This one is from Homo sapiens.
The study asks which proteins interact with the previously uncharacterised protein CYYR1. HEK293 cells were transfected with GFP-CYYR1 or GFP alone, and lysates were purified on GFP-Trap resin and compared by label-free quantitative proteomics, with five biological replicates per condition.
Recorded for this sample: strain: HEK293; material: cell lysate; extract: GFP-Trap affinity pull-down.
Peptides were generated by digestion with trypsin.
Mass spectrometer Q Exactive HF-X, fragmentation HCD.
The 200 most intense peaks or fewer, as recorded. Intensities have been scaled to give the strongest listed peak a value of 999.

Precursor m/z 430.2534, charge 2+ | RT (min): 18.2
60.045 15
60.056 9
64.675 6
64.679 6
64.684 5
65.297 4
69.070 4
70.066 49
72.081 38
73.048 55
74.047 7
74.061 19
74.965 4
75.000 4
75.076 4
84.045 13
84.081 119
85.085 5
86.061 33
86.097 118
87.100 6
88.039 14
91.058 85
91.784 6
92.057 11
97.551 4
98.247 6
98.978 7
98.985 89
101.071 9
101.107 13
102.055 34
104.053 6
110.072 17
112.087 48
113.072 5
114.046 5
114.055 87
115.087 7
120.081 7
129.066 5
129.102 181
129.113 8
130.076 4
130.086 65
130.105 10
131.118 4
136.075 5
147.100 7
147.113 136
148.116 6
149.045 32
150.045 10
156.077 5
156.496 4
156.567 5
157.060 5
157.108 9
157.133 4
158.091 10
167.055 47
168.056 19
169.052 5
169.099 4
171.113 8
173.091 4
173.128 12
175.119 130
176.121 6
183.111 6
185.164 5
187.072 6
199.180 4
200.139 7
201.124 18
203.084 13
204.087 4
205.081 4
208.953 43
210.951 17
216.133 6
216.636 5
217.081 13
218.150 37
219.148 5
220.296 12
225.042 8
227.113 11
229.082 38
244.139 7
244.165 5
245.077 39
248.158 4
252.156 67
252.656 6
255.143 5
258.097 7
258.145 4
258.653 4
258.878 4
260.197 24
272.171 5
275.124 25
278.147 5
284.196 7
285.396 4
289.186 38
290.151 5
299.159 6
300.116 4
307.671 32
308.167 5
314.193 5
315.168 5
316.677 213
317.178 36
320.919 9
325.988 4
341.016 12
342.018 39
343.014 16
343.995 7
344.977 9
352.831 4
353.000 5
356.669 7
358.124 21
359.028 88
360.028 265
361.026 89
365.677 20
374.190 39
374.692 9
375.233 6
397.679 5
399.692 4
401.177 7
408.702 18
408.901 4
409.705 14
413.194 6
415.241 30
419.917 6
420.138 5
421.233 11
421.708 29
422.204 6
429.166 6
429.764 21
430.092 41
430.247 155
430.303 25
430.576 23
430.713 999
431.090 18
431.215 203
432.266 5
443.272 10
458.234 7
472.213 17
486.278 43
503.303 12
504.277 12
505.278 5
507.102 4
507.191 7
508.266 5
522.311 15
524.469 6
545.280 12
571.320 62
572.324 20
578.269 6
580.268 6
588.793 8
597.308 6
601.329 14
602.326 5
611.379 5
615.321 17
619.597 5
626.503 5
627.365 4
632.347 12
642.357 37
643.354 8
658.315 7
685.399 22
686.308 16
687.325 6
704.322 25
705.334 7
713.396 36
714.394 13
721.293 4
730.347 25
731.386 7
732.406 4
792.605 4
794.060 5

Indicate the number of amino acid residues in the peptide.
Its length is 8 residues.

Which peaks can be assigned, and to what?
y1 = 147.113; y2 = 218.150; y3 = 289.186; b2 = 244.139; b5 = 571.320; b6 = 642.357; b7 = 713.396; y1-H2O = 129.102; y1-NH3 = 130.086; y2-H2O = 200.139; y2-NH3 = 201.124; b2-NH3 = 227.113; a1 = 60.045; a7 = 685.399; imm V = 72.081; imm K-NH3 = 84.081; imm L/I = 86.097; imm D = 88.039; imm K = 101.107; imm R-NH3 = 112.087; imm R = 129.113; imm K-NH3 iso1 = 85.085; imm L/I iso1 = 87.100; y1 iso1 = 148.116; b5 iso1 = 572.324; b7 iso1 = 714.394

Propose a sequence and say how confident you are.
* SRVIDAAK (fairly confident, 95%)
Likely also present: REDAVSKEVTR, charge 3, m/z 430.57; its peaks: y1 = 175.119; y3 = 375.233; b3 = 401.177; b4 = 472.213; y4 = 504.277; b6 = 658.315